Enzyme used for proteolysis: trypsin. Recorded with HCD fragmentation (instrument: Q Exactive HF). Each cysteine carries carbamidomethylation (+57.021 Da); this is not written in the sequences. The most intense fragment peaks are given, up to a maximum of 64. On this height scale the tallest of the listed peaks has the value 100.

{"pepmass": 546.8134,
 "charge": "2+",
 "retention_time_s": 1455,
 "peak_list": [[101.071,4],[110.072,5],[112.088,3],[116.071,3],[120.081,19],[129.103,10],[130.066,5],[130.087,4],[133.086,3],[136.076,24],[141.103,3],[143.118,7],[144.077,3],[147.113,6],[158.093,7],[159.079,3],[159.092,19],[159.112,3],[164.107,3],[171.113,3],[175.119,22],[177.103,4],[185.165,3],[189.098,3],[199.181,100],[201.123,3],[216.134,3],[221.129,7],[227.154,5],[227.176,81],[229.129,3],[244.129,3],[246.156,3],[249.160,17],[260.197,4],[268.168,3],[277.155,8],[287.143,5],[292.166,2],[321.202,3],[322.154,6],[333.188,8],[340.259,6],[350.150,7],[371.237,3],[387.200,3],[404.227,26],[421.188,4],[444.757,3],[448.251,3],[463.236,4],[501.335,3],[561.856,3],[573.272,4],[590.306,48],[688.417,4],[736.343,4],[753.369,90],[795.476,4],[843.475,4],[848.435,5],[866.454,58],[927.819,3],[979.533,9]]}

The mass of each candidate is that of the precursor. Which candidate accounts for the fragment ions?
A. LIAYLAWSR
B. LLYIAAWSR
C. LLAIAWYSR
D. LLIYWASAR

Option D: LLIYWASAR. Matched b and y ions by option: 4 for A, 5 for B, 4 for C and 10 for D.

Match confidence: very strong, 99%
Ion assignments: 112.088 (immonium R-NH3), 136.076 (immonium Y), 158.093 (y1-NH3), 159.079 (int(AS)), 159.092 (immonium W), 175.119 (y1), 199.181 (a2), 227.176 (b2), 229.129 (y2-NH3), 246.156 (y2), 249.160 (int(IY-CO)), 277.155 (int(IY)), 287.143 (y5-NH3²⁺), 322.154 (int(YW-CO)), 333.188 (y3), 340.259 (b3), 350.150 (int(YW)), 387.200 (y4-NH3), 404.227 (y4), 421.188 (int(YWA)), 463.236 (int(IYW)), 590.306 (y5), 736.343 (y6-NH3), 753.369 (y6), 848.435 (y7-H2O), 866.454 (y7), 979.533 (y8)